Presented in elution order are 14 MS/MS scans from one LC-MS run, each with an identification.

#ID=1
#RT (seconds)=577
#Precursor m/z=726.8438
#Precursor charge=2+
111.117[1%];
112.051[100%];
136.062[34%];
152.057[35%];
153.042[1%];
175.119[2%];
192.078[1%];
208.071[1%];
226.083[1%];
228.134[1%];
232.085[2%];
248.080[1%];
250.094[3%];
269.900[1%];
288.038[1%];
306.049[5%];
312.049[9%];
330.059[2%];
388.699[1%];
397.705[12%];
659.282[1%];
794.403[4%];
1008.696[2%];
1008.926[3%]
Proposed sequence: VQANMDPNHRDR (90%)
Modifications: none | From protein: Peptide chain release factor 3 (prfC, A0A0H3C769) | Precursor neutral mass: 1451.673 Da
Peak assignments: 175.12 [y1] | 794.40 [y6] | 397.71 [y6(2+)] | 228.13 [b2] | 659.28 [b6] | 388.70 [y6-H2O(2+)]

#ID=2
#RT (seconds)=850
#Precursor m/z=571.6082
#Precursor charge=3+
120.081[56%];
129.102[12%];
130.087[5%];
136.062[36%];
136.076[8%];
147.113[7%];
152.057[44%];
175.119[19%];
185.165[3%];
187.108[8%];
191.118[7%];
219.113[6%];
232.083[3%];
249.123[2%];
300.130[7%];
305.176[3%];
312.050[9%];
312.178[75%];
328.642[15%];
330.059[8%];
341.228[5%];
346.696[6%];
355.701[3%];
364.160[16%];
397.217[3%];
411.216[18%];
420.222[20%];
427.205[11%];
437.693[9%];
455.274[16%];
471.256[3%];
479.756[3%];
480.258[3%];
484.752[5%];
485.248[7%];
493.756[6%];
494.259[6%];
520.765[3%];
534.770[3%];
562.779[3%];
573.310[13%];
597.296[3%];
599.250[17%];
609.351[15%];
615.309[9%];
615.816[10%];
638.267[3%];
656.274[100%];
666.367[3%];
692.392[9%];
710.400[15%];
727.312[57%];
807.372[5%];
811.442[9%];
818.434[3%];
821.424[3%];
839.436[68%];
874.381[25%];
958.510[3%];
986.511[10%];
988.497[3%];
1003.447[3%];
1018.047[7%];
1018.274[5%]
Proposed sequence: LARNPGTEFAGGDDHR (99%)
Modifications: none | From protein: Uncharacterized protein (CCNA_01520, A0A0H3C9L7) | Precursor neutral mass: 1711.803 Da
Peak assignments: 175.12 [y1] | 312.18 [y2] | 427.21 [y3] | 599.25 [y5] | 300.13 [y5(2+)] | 656.27 [y6] | 328.64 [y6(2+)] | 727.31 [y7] | 364.16 [y7(2+)] | 874.38 [y8] | 437.69 [y8(2+)] | 341.23 [b3] | 455.27 [b4] | 609.35 [b6] | 305.18 [b6(2+)] | 710.40 [b7] | 355.70 [b7(2+)] | 839.44 [b8] | 420.22 [b8(2+)] | 986.51 [b9] | 493.76 [b9(2+)] | 638.27 [y6-H2O] | 346.70 [b7-H2O(2+)] | 821.42 [b8-H2O] | 411.22 [b8-H2O(2+)] | 484.75 [b9-H2O(2+)] | 485.25 [b9-NH3(2+)] | 520.77 [b10-NH3(2+)] | 811.44 [a8] | 958.51 [a9] | 191.12 [int(FA-CO)] | 219.11 [int(FA)] | 120.08 [imm(F)] | 494.26 [b9(2+)+i]

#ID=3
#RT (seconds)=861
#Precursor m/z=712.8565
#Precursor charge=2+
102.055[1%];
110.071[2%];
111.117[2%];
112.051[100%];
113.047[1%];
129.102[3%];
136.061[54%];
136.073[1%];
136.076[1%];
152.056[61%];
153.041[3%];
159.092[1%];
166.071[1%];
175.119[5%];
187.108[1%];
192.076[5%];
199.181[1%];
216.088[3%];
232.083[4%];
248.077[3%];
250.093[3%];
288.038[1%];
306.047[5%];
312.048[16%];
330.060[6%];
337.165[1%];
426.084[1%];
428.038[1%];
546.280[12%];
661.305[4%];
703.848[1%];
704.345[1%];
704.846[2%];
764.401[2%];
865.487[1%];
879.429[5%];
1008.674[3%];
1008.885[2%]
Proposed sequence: LIERHDDGGAWR (90%)
Modifications: none | From protein: Riboflavin synthase (CCNA_00930, A0A0H3C6P4) | Precursor neutral mass: 1423.698 Da
Peak assignments: 175.12 [y1] | 546.28 [y5] | 661.31 [y6] | 764.40 [b6] | 879.43 [b7] | 199.18 [a2] | 703.85 [prec-H2O(2+)] | 704.35 [prec-NH3(2+)] | 102.06 [imm(E)] | 110.07 [imm(H)] | 159.09 [imm(W)] | 704.85 [prec-NH3(2+)+i]

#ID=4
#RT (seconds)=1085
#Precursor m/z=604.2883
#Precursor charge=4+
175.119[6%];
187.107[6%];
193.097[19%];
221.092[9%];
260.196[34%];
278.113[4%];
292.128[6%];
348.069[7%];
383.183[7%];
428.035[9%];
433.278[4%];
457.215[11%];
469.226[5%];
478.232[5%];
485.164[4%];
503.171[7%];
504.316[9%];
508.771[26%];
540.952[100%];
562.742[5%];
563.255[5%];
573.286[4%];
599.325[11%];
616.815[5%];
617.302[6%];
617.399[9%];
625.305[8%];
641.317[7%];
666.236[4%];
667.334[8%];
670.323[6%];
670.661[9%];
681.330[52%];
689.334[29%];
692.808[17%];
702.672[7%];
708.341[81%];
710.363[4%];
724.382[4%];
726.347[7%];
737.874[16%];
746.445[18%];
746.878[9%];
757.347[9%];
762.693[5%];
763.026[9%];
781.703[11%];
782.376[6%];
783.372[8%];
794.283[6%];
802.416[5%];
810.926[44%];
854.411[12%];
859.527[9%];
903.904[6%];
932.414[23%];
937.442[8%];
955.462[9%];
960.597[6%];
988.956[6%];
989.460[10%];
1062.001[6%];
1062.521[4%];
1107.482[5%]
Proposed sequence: AGYGGSADDPRVHDAERAEAELK (90%)
Modifications: none | From protein: Esterase lipase Family protein (CCNA_00223, A0A0H3C5F0) | Precursor neutral mass: 2413.124 Da
Peak assignments: 260.20 [y2] | 508.77 [y9(2+)] | 810.93 [y14(2+)] | 540.95 [y14(3+)] | 641.32 [y17(3+)] | 670.32 [y18(3+)] | 689.33 [y19(3+)] | 1062.00 [y20(2+)] | 708.34 [y20(3+)] | 762.69 [y21(3+)] | 781.70 [y22(3+)] | 292.13 [b3] | 802.42 [y14-NH3(2+)] | 193.10 [int(GY-CO)] | 221.09 [int(GY)] | 278.11 [int(GYG)] | 670.66 [y18(3+)+i] | 763.03 [y21(3+)+i]

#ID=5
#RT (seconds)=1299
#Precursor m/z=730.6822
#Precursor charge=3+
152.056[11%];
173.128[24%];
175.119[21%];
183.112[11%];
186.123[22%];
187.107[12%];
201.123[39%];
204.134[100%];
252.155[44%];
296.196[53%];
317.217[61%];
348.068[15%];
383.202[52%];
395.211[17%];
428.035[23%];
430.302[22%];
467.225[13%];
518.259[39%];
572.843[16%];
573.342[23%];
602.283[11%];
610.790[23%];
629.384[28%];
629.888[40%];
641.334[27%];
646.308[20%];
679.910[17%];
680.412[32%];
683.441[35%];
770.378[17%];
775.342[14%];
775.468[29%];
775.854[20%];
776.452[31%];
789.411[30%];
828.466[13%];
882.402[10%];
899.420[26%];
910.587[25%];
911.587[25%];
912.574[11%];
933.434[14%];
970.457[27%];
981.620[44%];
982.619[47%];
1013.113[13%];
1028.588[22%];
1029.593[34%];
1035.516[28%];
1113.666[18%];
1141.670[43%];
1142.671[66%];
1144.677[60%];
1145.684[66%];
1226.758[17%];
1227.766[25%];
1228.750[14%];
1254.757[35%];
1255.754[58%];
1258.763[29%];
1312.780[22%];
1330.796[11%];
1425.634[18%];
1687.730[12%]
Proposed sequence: ARANLDEEAPGWDFDATRR (90%)
Modifications: none | From protein: Alpha-1,2-mannosidase (CCNA_00567, A0A0H3C749) | Precursor neutral mass: 2189.025 Da
Peak assignments: 175.12 [y1] | 252.16 [y4(2+)] | 383.20 [y6(2+)] | 610.79 [y10(2+)] | 646.31 [y11(2+)] | 641.33 [b6] | 770.38 [b7] | 899.42 [b8] | 970.46 [b9] | 1425.63 [b13] | 1687.73 [b15] | 602.28 [y10-NH3(2+)] | 395.21 [b4-H2O]
Probable co-eluting peptide: VTIYAARPGVIIGK (2+, m/z 729.45): 201.12 [b2] | 204.13 [y2] | 317.22 [y3] | 430.30 [y4] | 683.44 [y7] | 981.62 [y10] | 1028.59 [b10] | 1141.67 [b11] | 1144.68 [y11] | 1254.76 [b12]

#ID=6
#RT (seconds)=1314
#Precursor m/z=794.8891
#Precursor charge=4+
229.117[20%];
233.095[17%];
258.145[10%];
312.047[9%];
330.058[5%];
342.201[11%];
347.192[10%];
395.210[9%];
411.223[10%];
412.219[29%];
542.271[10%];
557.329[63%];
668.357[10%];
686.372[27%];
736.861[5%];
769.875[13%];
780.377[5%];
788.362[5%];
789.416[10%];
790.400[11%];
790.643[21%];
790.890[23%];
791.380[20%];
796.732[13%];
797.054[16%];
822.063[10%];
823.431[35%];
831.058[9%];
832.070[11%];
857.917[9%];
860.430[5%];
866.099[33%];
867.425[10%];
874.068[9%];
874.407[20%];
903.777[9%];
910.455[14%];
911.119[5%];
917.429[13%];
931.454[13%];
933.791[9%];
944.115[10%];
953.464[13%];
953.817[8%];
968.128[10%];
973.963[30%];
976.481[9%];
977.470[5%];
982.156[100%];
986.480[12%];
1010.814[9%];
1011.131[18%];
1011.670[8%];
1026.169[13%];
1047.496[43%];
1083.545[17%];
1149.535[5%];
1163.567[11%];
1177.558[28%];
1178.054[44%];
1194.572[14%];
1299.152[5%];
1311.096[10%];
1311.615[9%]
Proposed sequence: TMSENLQGRETSDREVIFPYHEPLAEK (90%)
Modifications: none | From protein: D-xylonate dehydratase (xylD, Q9A9Z2) | Precursor neutral mass: 3175.527 Da
Peak assignments: 347.19 [y3] | 557.33 [y5] | 686.37 [y6] | 823.43 [y7] | 412.22 [y7(2+)] | 1083.55 [y9] | 542.27 [y9(2+)] | 982.16 [y25(3+)] | 736.86 [y25(4+)] | 233.10 [b2] | 917.43 [b16(2+)] | 973.96 [b17(2+)] | 1047.50 [b18(2+)] | 1177.56 [b20(2+)] | 831.06 [b21(3+)] | 874.07 [b22(3+)] | 944.12 [b24(3+)] | 1010.81 [b26(3+)] | 258.15 [y2-H2O] | 668.36 [y6-H2O] | 1299.15 [y22-NH3(2+)] | 229.12 [int(EV)] | 342.20 [int(EVI)] | 411.22 [int(EPLA)] | 874.41 [b22(3+)+i] | 1178.05 [b20(2+)+i]

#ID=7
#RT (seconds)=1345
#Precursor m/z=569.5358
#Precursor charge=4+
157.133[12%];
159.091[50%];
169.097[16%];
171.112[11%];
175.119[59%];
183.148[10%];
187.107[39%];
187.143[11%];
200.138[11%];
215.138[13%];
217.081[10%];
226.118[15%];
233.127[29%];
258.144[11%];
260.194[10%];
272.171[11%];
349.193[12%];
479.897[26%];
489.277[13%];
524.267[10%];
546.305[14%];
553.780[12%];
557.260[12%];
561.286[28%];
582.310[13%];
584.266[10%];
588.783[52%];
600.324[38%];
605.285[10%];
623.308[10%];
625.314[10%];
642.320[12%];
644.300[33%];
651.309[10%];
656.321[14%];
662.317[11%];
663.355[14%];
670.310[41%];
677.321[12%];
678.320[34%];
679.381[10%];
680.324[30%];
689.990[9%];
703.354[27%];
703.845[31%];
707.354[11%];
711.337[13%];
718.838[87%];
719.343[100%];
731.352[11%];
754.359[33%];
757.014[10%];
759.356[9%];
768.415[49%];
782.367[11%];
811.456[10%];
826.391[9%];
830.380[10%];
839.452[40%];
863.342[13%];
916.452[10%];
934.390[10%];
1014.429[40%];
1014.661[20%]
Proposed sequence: ARVWSPAAPYAEDLSDASGRR (90%)
Modifications: none | From protein: Transmembrane protein (CCNA_01158, A0A0H3C795) | Precursor neutral mass: 2274.114 Da
Peak assignments: 175.12 [y1] | 546.31 [y5] | 588.78 [y11(2+)] | 670.31 [y12(2+)] | 718.84 [y13(2+)] | 754.36 [y14(2+)] | 600.32 [b5] | 349.19 [b6(2+)] | 768.42 [b7] | 839.45 [b8] | 582.31 [b5-H2O] | 811.46 [a8] | 159.09 [imm(W)] | 719.34 [y13(2+)+i]

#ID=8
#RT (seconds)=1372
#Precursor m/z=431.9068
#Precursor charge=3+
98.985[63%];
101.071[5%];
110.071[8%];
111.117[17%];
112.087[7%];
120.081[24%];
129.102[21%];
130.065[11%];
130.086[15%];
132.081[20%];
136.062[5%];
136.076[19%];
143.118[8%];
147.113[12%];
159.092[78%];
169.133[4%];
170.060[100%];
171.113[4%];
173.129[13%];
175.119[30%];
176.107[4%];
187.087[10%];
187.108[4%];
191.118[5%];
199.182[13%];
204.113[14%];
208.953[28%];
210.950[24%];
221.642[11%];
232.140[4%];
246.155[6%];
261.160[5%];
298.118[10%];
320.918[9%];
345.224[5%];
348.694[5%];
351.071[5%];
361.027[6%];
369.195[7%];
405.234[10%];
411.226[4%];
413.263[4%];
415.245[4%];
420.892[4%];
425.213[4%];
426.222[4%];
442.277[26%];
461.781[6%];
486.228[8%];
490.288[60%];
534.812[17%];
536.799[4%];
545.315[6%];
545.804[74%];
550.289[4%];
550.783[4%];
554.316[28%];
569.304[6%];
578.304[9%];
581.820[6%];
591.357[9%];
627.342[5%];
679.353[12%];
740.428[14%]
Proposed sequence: WQGLLTYTRR (99%)
Modifications: none | From protein: TonB-dependent outer membrane channel HutA (hutA, A0A0H3CA06) | Precursor neutral mass: 1292.699 Da
Peak assignments: 175.12 [y1] | 348.69 [y5(2+)] | 405.23 [y6(2+)] | 461.78 [y7(2+)] | 490.29 [y8(2+)] | 554.32 [y9(2+)] | 415.25 [y3-NH3] | 578.30 [y4-NH3] | 679.35 [y5-NH3] | 545.32 [y9-H2O(2+)] | 545.80 [y9-NH3(2+)] | 298.12 [b2-NH3] | 101.07 [imm(Q)] | 112.09 [imm(R-NH3)] | 136.08 [imm(Y)] | 159.09 [imm(W)]

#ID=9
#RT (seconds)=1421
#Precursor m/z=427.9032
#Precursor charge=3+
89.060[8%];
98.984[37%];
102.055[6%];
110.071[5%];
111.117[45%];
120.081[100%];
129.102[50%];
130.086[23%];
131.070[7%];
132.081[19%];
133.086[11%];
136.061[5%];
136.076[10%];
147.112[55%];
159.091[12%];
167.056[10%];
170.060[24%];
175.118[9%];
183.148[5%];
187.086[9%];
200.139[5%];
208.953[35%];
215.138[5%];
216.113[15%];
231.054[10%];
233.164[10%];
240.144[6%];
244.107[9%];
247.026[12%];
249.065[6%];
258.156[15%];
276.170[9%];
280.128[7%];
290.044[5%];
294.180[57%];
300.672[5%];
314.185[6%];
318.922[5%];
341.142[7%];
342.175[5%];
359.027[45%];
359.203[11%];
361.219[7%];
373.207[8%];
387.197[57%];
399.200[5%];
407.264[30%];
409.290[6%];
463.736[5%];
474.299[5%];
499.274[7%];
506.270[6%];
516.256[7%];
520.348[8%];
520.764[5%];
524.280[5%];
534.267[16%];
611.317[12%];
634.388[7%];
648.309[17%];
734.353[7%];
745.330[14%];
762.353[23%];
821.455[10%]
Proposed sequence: RTEFNNLIFK (99%)
Modifications: none | From protein: Uncharacterized protein (CCNA_00111, A0A0H3C3T1) | Precursor neutral mass: 1280.688 Da
Peak assignments: 147.11 [y1] | 294.18 [y2] | 407.26 [y3] | 520.35 [y4] | 634.39 [y5] | 258.16 [b2] | 387.20 [b3] | 534.27 [b4] | 648.31 [b5] | 762.35 [b6] | 129.10 [y1-H2O] | 130.09 [y1-NH3] | 276.17 [y2-H2O] | 240.14 [b2-H2O] | 516.26 [b4-H2O] | 745.33 [b6-NH3] | 359.20 [a3] | 506.27 [a4] | 734.35 [a6] | 342.18 [int(NNL)] | 102.06 [imm(E)] | 120.08 [imm(F)]
Probable co-eluting peptide: WFKPISYSVR (3+, m/z 428.23): 175.12 [y1] | 361.22 [y3] | 524.28 [y4] | 611.32 [y5] | 821.46 [y7]

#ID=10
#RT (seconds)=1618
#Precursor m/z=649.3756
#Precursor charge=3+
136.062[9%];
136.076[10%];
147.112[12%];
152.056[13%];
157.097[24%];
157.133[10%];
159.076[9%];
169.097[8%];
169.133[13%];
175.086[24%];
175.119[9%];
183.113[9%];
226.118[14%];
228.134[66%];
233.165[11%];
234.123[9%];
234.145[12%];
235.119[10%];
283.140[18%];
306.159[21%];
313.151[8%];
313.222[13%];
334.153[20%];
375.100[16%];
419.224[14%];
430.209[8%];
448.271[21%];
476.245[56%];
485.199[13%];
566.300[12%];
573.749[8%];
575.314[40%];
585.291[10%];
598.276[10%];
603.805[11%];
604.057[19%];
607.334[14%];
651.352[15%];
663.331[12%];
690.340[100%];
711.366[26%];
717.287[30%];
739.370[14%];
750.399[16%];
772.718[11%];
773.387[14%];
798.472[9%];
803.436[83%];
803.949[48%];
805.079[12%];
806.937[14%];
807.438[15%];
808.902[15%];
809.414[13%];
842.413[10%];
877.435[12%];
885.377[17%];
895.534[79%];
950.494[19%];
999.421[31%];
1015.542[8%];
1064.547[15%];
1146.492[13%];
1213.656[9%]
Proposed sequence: GVAIPQSGDLIPPIGRLDK (90%)
Modifications: none | From protein: Dual-specificity RNA pseudouridine synthase RluF (CCNA_00898, A0A0H3C4W2) | Precursor neutral mass: 1945.105 Da
Peak assignments: 147.11 [y1] | 895.53 [y8] | 448.27 [y8(2+)] | 157.10 [b2] | 228.13 [b3] | 313.15 [int(PQS)] | 485.20 [int(PQSGD)]

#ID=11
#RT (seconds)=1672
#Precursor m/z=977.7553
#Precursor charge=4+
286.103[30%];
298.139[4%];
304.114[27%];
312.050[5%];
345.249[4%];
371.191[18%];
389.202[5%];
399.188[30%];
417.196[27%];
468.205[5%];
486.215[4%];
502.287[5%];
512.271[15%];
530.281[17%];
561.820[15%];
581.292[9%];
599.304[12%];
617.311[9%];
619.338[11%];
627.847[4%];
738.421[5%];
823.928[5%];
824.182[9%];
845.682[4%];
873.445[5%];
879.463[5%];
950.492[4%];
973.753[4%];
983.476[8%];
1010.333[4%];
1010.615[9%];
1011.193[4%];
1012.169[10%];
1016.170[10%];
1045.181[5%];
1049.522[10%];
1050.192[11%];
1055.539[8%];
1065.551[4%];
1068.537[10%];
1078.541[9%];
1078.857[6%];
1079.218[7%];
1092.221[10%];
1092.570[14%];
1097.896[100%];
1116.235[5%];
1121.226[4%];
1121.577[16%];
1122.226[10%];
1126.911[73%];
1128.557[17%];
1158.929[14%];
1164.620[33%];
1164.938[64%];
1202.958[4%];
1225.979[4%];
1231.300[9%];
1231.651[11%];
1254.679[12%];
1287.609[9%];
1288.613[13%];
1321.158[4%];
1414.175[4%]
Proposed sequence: TDSLLSPYVSNVIRLDQNNNLAQDDLRDGQHAVVK (90%)
Modifications: none | From protein: TonB-dependent receptor (CCNA_03249, A0A0H3CBW4) | Precursor neutral mass: 3906.992 Da
Peak assignments: 345.25 [y3] | 738.42 [y7] | 561.82 [y10(2+)] | 619.34 [y11(2+)] | 1011.19 [y27(3+)] | 1097.90 [y29(3+)] | 1126.91 [y30(3+)] | 1164.62 [y31(3+)] | 1231.30 [y33(3+)] | 304.11 [b3] | 417.20 [b4] | 530.28 [b5] | 617.31 [b6] | 1065.55 [b19(2+)] | 823.93 [y15-H2O(2+)] | 286.10 [b3-H2O] | 399.19 [b4-H2O] | 512.27 [b5-H2O] | 599.30 [b6-H2O] | 389.20 [a4] | 502.29 [a5]

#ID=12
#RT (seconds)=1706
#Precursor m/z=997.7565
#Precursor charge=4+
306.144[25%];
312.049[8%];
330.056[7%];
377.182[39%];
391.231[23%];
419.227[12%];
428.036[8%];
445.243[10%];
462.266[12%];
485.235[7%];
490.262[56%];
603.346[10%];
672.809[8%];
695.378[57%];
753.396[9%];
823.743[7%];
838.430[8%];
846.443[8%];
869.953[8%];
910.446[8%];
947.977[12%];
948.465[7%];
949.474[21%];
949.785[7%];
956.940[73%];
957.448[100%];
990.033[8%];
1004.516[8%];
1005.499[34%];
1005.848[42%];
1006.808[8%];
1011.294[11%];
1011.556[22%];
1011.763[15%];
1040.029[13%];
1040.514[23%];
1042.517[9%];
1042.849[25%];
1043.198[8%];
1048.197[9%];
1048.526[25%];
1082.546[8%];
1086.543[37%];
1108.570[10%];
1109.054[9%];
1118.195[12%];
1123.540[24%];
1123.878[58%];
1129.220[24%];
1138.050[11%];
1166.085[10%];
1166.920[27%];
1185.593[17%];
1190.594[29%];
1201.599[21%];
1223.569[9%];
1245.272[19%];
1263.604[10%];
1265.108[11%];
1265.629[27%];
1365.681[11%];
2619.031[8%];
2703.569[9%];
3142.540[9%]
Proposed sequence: IAAYALQDQGLDTVQANHALGFADDQRDYGVAAQILR (90%)
Modifications: none | From protein: Multifunctional fusion protein (ribA, A0A0H3C6U2) | Precursor neutral mass: 3986.997 Da
Peak assignments: 695.38 [y12(2+)] | 947.98 [y17(2+)] | 1004.52 [y18(2+)] | 1040.03 [y19(2+)] | 1108.57 [y20(2+)] | 1265.11 [y23(2+)] | 910.45 [y25(3+)] | 1005.50 [y28(3+)] | 3142.54 [y29] | 1048.20 [y29(3+)] | 1086.54 [y30(3+)] | 1129.22 [y31(3+)] | 1166.92 [y32(3+)] | 1190.59 [y33(3+)] | 419.23 [b4] | 490.26 [b5] | 603.35 [b6] | 846.44 [b8] | 391.23 [a4] | 462.27 [a5] | 306.14 [int(AAY)] | 377.18 [int(AAYA)] | 485.24 [int(LQDQ)] | 1048.53 [y29(3+)+i]

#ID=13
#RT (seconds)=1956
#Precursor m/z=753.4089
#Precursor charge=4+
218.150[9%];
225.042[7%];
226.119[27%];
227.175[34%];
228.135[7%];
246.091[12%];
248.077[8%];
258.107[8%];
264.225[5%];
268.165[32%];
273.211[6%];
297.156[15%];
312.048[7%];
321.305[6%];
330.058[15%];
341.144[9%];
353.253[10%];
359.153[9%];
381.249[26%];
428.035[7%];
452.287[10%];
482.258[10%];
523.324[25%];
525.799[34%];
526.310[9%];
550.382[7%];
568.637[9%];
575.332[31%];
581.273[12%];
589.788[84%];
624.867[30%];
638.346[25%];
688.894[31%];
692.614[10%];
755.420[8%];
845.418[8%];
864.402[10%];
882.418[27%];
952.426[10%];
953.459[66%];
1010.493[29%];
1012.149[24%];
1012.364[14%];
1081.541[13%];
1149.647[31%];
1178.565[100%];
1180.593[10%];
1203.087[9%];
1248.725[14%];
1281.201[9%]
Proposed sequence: LLPVALAAIEREVVQETPQAEDGVTYAK (90%)
Modifications: none | From protein: Methionyl-tRNA formyltransferase (fmt, B8GYF1) | Precursor neutral mass: 3009.606 Da
Peak assignments: 218.15 [y2] | 482.26 [y4] | 638.35 [y6] | 882.42 [y8] | 953.46 [y9] | 1178.57 [y11] | 589.79 [y11(2+)] | 1010.49 [y18(2+)] | 227.18 [b2] | 864.40 [y8-H2O] | 581.27 [y11-NH3(2+)] | 226.12 [int(PQ)] | 228.14 [int(VQ)] | 258.11 [int(QE)] | 268.17 [int(PVA)] | 297.16 [int(PQA)] | 341.14 [int(QET-H2O)] | 359.15 [int(QET)] | 381.25 [int(LPVA)] | 452.29 [int(PVALA)] | 523.32 [int(PVALAA)]

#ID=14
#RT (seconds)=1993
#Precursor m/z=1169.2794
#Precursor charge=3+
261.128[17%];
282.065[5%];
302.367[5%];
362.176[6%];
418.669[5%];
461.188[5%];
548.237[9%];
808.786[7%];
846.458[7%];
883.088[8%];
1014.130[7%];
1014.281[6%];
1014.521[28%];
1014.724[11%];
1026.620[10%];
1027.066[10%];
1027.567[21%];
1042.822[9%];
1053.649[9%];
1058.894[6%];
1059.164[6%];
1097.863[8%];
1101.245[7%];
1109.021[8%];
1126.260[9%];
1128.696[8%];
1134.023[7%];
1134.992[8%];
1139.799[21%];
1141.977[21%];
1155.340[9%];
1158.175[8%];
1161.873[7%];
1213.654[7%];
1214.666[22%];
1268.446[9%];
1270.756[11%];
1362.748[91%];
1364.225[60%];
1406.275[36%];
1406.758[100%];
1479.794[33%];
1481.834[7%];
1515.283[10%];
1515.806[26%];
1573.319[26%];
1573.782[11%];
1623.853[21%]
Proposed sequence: M[Oxidation]LTDAFSPSNFLISNPAALREVVQTQGQSLVR (90%)
Modifications: oxidation on M1 | From protein: Poly(3-hydroxyalkanoate) polymerase (CCNA_01444, A0A0H3C9D4) | Precursor neutral mass: 3504.816 Da
Peak assignments: 1027.07 [y19(2+)] | 1362.75 [y25(2+)] | 1406.28 [y26(2+)] | 1479.79 [y27(2+)] | 261.13 [b2] | 362.18 [b3] | 548.24 [b5] | 1481.83 [y13-H2O] | 1027.57 [y19(2+)+i]

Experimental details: Species of origin: Caulobacter vibrioides NA1000. The sample: strain: NA1000; material: cells; genotype: wild type; time: exponential phase; medium: PYE; extract: SCX fraction, IMAC phosphopeptide enrichment. The peptides come from proteins digested with trypsin. Instrument and fragmentation method: Q Exactive, HCD.